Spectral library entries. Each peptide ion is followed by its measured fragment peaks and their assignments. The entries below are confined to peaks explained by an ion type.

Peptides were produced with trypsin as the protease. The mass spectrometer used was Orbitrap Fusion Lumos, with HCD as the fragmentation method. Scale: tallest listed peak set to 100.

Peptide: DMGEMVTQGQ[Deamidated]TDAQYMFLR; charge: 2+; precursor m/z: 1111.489
120.08	100	imm. F
136.08	97	imm. Y
175.12	60	y1
219.08	26	a2
247.08	28	b2
304.10	22	b3
318.11	35	int(MGE)
433.14	37	b4
928.47	62	y7
1144.55	36	y9
1330.61	74	y11
1441.64	28	y12-NH3
1458.66	38	y12
1559.72	85	y13
1658.79	26	y14
Probability correct: 98%

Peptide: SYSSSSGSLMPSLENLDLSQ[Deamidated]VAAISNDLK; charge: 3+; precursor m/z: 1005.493
129.10	18	y1-H2O
136.08	36	imm. Y
147.11	21	y1
167.08	11	int(PS-H2O)
185.09	19	int(PS)
201.12	30	int(SL)
223.11	39	a2
228.13	18	int(NL)
229.12	14	int(LD)
244.09	15	int(EN)
251.10	21	b2
260.20	31	y2
316.15	12	int(DLS)
317.11	27	int(SND)
343.16	19	int(NLD)
357.18	12	int(LEN)
375.22	18	y3
427.22	39	int(PSLE)
430.20	13	int(ISND)
489.27	21	y4
541.26	27	int(PSLEN)
576.30	89	y5
654.35	27	int(PSLENL)
689.38	43	y6
760.42	65	y7
831.46	100	y8
838.36	30	b9-H2O
856.37	16	b9
930.53	50	y9
987.40	25	b10
1059.58	30	y10
1146.60	61	y11
1259.69	20	y12
1260.69	20	y12 iso1
1374.71	31	y13
Probability correct: 99%

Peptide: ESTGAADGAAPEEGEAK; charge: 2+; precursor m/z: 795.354
218.15	6	y2
300.12	5	b3-H2O
357.14	8	b4-H2O
404.21	7	y4
428.18	20	b5-H2O
446.19	16	b5
499.22	16	b6-H2O
517.23	14	b6
533.26	5	y5
614.24	8	b7-H2O
632.25	18	b7
671.27	7	b8-H2O
678.31	4	y15-H2O++
687.31	22	y15++
689.28	5	b8
742.30	23	b9-H2O
759.35	100	y7
786.35	26	precursor-H2O++
813.34	23	b10-H2O
830.39	64	y8
831.35	27	b10
901.43	13	y9
958.45	45	y10
1073.48	54	y11
1144.51	48	y12
1215.55	7	y13
1272.57	10	y14
1372.55	4	b15
Probability correct: 99%